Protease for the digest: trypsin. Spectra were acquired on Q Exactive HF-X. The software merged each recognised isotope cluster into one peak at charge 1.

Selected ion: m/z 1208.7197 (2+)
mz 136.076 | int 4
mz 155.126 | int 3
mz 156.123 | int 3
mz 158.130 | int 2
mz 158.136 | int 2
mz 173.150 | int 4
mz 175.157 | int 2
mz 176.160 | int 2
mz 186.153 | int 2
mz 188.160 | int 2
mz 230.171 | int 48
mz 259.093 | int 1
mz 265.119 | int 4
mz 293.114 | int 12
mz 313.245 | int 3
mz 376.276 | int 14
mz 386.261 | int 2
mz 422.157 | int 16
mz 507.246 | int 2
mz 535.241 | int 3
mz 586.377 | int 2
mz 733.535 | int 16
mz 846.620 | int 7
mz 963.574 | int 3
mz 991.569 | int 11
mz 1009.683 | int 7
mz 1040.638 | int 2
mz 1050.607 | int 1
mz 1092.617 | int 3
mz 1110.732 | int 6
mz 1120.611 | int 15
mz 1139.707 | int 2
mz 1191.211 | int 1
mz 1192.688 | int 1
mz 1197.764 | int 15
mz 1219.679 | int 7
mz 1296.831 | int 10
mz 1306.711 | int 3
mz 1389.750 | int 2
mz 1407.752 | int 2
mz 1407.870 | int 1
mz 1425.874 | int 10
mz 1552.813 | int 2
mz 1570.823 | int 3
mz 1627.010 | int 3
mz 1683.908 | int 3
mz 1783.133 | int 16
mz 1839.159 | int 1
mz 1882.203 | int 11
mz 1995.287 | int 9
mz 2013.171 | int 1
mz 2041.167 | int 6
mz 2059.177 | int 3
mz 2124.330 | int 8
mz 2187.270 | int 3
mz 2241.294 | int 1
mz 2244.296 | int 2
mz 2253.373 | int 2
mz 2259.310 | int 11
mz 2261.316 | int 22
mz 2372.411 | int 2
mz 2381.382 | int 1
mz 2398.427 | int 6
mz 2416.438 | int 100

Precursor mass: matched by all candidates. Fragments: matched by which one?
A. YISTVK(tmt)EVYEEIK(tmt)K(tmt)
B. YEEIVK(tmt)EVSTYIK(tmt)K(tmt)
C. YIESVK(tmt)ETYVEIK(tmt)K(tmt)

B: YEEIVK(tmt)EVSTYIK(tmt)K(tmt). b and y ions matched to peaks: 8 for A, 24 for B and 7 for C.

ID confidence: confident, 99%
Peak assignments:
136.076: Y immonium
230.171: tag ion
259.093: int EE
265.119: a2
293.114: b2
376.276: y1
422.157: b3
507.246: a4
535.241: b4
586.377: int VK(tmt)E
733.535: y2
846.620: y3
963.574: a6
991.569: b6
1009.683: y4
1092.617: a7
1110.732: y5
1120.611: b7
1197.764: y6
1219.679: b8
1296.831: y7
1306.711: b9
1389.750: b10-H2O
1407.752: b10
1407.870: y8-H2O
1425.874: y8
1552.813: b11-H2O
1570.823: b11
1683.908: b12
1783.133: y9
1882.203: y10
1995.287: y11
2013.171: a13
2041.167: b13
2124.330: y12
2253.373: y13
2416.438: prec